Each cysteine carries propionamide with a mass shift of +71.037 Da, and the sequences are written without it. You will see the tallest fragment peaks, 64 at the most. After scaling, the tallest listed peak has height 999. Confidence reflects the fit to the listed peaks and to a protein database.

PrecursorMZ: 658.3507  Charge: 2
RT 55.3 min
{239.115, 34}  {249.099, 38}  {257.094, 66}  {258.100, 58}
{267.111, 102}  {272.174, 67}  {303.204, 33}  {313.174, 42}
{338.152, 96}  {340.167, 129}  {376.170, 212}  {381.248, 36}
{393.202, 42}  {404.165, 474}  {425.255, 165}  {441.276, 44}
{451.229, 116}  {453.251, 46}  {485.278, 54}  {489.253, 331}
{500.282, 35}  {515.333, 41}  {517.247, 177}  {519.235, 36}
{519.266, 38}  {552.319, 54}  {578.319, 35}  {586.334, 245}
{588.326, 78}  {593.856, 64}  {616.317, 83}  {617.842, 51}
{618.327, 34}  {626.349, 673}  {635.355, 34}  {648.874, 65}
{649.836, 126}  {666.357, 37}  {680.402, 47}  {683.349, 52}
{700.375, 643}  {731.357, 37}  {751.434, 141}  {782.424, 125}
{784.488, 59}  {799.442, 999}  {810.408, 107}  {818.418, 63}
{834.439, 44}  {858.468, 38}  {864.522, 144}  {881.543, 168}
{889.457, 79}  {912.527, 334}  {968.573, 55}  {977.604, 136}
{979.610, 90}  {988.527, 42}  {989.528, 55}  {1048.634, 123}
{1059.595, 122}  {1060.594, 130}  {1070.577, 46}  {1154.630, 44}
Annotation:
272.174: y2
485.278: y4
586.334: y5
700.375: y6
799.442: y7
912.527: y8
1059.595: y9
257.094: b2
404.165: b3
517.247: b4
616.317: b5
683.349: y6-NH3
782.424: y7-NH3
376.170: a3
489.253: a4
588.326: a5
649.836: p-NH3(2+)
1060.594: y9+i
Proposed sequence: [Formyl]-PMFIVNTNVPR
ID confidence: 0.85
Molecular formula: C59H94N16O16S; Monoisotopic mass: 1314.6754 Da; Precursor error: +8.7 ppm; Share of listed intensity explained: 54%; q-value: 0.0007; Stretches of unproven order: P1-M2, N8-V9, P10-R11

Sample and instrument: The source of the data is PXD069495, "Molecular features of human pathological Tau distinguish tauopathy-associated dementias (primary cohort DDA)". Organism(s): Homo sapiens. Proteins were digested with trypsin. Instrument of acquisition: timsTOF Pro.